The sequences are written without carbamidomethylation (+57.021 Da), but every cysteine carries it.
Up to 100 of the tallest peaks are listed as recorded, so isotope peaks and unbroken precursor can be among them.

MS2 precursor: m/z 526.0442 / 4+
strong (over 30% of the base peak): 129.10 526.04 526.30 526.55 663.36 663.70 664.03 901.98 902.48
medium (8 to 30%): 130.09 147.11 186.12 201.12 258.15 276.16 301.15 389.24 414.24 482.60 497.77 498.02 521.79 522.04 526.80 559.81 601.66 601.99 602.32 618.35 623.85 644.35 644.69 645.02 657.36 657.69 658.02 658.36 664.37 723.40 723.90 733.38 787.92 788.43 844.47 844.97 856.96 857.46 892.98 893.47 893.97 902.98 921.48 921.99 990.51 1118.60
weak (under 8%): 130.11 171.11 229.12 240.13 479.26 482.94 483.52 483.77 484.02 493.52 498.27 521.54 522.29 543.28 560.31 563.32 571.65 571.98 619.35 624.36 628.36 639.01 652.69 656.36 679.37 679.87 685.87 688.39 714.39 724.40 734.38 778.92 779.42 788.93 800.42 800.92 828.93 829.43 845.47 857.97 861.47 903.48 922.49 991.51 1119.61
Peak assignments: y1 +K = 147.11 | y15++ = 844.47 | y16++ +D = 901.98 | y17+++ +K = 644.35 | y17++++ = 483.52 | b1 +[Acetyl]-K = 171.11 | b3 +KD = 414.24 | b4++ +T = 258.15 | b15++ = 892.98 | b16++ +G = 921.48 | y1-H2O = 129.10 | y1-NH3 = 130.09 | y4-NH3++ = 201.12 | y16-NH3++ = 893.47 | precursor-H2O++++ = 521.54 | precursor-NH3++++ = 521.79 | precursor++++ = 526.04 | y1-H2O isotope = 130.11 | y17++++ isotope = 483.77 | y17++++ 2nd isotope = 484.02 | precursor-NH3++++ isotope = 522.04 | precursor-NH3++++ 2nd isotope = 522.29 | precursor++++ isotope = 526.30 | precursor++++ 2nd isotope = 526.55 | precursor++++ 3rd isotope = 526.80 | y17+++ isotope = 644.69 | y17+++ 2nd isotope = 645.02 | y15++ isotope = 844.97 | y15++ 2nd isotope = 845.47 | y16-NH3++ isotope = 893.97 | y16++ isotope = 902.48 | y16++ 2nd isotope = 902.98 | y16++ 3rd isotope = 903.48 | b16++ isotope = 921.99 | b16++ 2nd isotope = 922.49
Peptide candidates:
  [Acetyl]-KKDTIGIW[Oxidation]LLN[Deamidated]DINTGLK, 0.60
  [Acetyl]-KKDTIGIW[Oxidation]LLNDIN[Deamidated]TGLK, 0.40
Observed mass: 2100.148 Da

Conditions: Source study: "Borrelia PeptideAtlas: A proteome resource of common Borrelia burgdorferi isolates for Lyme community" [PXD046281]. Organism: Borreliella burgdorferi. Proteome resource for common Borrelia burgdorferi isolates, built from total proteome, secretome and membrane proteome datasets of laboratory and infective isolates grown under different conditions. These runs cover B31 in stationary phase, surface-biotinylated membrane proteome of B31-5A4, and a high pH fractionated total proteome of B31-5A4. Sample details: run type: fraction series; strain: B31-5A4; extract: total proteome, high pH reversed-phase fractionation; fraction: fraction 9.